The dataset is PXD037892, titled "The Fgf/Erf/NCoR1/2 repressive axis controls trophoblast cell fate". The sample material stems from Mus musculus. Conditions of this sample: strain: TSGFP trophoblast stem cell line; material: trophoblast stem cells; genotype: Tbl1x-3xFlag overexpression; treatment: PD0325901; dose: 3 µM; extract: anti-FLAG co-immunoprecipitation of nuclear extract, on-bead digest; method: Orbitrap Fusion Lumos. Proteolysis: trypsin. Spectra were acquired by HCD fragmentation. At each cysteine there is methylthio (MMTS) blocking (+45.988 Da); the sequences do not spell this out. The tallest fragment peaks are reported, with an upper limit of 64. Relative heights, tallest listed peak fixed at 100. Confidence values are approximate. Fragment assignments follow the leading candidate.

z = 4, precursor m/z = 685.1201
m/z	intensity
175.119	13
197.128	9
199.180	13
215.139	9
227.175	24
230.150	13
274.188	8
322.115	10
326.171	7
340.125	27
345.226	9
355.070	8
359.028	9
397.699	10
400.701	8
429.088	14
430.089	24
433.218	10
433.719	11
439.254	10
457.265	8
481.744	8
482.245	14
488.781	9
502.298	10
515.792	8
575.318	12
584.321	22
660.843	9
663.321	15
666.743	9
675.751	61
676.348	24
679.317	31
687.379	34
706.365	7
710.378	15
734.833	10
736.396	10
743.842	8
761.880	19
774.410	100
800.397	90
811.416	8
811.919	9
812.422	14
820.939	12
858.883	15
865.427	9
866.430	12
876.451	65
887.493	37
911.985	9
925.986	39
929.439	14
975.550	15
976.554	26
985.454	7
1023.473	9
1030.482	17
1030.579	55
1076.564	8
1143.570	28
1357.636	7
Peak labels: y7 at 774.41 | b16++ at 876.45 | b17++ at 925.99 | y8 at 887.49 | y6 at 687.38 | b13++ at 710.38 | b15++ at 812.42 | y1 at 175.12 | b2 at 230.15 | y4 at 502.30 | int(PTPH) at 433.22 | b12++ at 660.84 | y2 at 274.19
Suggested sequence: TKPTPHLDGHHVVFGQVISGQEVVR 90%
Formula: C122H193N37O35
Matched intensity: 31%
Cleavages seen: 11 of 24
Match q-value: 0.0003
From protein: Peptidyl-prolyl cis-trans isomerase G (Ppig, A2AR02)
Species: Mus musculus
Neutral mass: 2736.451 Da
Cleavage: one end was not made by the enzyme
Order not shown by the fragments: T1-K2, P3-V12, F14-G15, G20-Q21, E22-V23